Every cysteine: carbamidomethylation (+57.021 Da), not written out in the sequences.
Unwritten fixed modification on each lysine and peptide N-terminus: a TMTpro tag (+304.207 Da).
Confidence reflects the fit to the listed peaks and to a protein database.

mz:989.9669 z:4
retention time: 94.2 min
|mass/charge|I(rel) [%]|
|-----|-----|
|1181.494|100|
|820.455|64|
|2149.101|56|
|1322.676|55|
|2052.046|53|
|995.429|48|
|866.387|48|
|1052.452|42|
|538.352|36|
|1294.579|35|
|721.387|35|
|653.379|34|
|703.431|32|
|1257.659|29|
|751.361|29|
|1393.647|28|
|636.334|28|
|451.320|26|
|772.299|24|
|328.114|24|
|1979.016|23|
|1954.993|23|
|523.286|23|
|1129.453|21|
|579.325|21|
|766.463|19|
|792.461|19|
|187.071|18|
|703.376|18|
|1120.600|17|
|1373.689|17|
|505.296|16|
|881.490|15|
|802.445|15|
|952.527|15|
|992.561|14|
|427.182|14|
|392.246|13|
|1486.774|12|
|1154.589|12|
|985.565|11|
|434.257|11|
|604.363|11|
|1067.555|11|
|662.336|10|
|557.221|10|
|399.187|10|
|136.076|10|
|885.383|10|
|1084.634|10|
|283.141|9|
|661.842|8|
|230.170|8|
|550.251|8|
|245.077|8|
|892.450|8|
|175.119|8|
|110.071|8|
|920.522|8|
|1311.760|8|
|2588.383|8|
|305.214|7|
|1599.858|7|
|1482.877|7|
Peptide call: EAMDDEGELVPDDVSEEIEDLPASDADLDSK - almost certain
Elemental formula: C153[13C]14H264N34[15N]4O69S; Calculated monoisotopic mass: 3955.8389 Da; Mass error: -0.1 ppm; Intensity explained: 50%; Cleavages seen: 19 of 30; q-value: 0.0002; Observed mass: 3955.838 Da; Order not shown by the fragments: P11-L21, P22-A23
Peak assignments: 187.071 is int(EG), 245.077 is int(DE), 305.214 is intact tag, 328.114 is int(PDD), 427.182 is int(VPDD), 434.257 is b1, 451.320 is y1, 505.296 is b2, 538.352 is y2, 557.221 is int(PASDAD), 636.334 is b3, 653.379 is y3, 661.842 is y10^2, 751.361 is b4, 766.463 is y4, 866.387 is b5, 881.490 is y5, 952.527 is y6, 995.429 is b6, 1052.452 is b7, 1067.555 is y7, 1154.589 is y8, 1181.494 is b8, 1294.579 is b9, 1322.676 is y10, 1393.647 is b10

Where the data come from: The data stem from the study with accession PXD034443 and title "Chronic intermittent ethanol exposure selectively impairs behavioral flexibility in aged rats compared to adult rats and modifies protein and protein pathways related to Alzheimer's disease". Biological source: Rattus norvegicus. Sample conditions: material: hippocampus; time: young adult (8 weeks old at start); tmt mix: ethanol gavage and water gavage rats; fraction: 21. The protease used was trypsin. The instrument in this experiment was Q Exactive HF.